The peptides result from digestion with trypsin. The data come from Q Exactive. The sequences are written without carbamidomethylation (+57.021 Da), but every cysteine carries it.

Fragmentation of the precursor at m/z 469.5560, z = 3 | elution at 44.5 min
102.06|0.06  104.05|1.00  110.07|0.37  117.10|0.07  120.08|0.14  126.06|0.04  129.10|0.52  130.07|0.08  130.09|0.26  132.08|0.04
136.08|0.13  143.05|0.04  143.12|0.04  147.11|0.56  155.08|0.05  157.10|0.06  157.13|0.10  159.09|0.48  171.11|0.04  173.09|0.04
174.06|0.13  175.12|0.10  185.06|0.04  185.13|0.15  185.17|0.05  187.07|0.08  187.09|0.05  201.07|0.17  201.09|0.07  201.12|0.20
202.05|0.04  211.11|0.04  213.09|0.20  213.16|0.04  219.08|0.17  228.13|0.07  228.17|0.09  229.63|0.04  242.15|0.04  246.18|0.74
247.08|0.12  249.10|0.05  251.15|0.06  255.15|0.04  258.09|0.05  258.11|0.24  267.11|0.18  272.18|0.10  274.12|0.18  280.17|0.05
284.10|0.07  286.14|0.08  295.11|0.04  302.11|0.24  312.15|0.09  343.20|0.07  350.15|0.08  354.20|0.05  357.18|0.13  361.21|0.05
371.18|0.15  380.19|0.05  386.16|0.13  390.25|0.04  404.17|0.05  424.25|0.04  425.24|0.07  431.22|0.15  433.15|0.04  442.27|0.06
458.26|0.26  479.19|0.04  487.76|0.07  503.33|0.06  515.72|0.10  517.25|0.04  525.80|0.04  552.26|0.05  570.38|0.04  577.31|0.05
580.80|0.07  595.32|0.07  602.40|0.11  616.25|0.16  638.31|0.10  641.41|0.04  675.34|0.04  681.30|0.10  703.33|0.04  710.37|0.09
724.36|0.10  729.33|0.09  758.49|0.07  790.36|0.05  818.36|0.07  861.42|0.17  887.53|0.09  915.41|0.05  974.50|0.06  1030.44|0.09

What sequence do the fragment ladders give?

For precursor m/z 469.5560 and charge 3+: neutral mass 1405.646 Da.

Beginning at water plus a proton (19.018), read the y ions from the C-terminus:
y1 147.11: +128.09 = K
y2 246.18: +99.07 = V
y3 361.21: +115.03 = D
y4 458.26: +97.05 = P
y5 595.32: +137.06 = H
y6 724.36: +129.04 = E
y7 861.42: +137.06 = H
y8 974.50: +113.08 = L/I
Remainder from the last y ion to MH+: 432.15 = a gap that this step does not resolve

b ladder (N-terminus first), start = proton (1.007):
b2 247.08: +246.07 = a gap, perhaps D + M
b3 433.15: +186.07 = W

Together the steps give (246.07 Da)WLHEHPDVK, with each open stretch written as its mass. L = Leu or Ile.

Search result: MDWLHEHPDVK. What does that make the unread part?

Gap 246.07 -> MD (246.067)
The peptide's calculated mass is 1405.645 Da.

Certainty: 99%
Peaks accounted for: 102.06 = imm. E, 104.05 = imm. M, 110.07 = imm. H, 129.10 = y1-H2O, 130.09 = y1-NH3, 147.11 = y1, 159.09 = imm. W, 213.09 = PD internal, 219.08 = a2, 228.17 = y2-H2O, 229.63 = y4++, 246.18 = y2, 247.08 = b2, 251.15 = LH internal, 274.12 = DW-CO internal, 302.11 = DW internal, 343.20 = y3-H2O, 350.15 = HPD internal, 361.21 = y3, 380.19 = LHE internal, 386.16 = HEH-H2O internal, 404.17 = HEH internal, 431.22 = y7++, 433.15 = b3, 458.26 = y4, 479.19 = EHPD internal, 487.76 = y8++, 517.25 = LHEH internal, 552.26 = DWLH internal, 577.31 = y5-H2O, 580.80 = y9++, 595.32 = y5, 638.31 = y10++, 724.36 = y6, 861.42 = y7, 974.50 = y8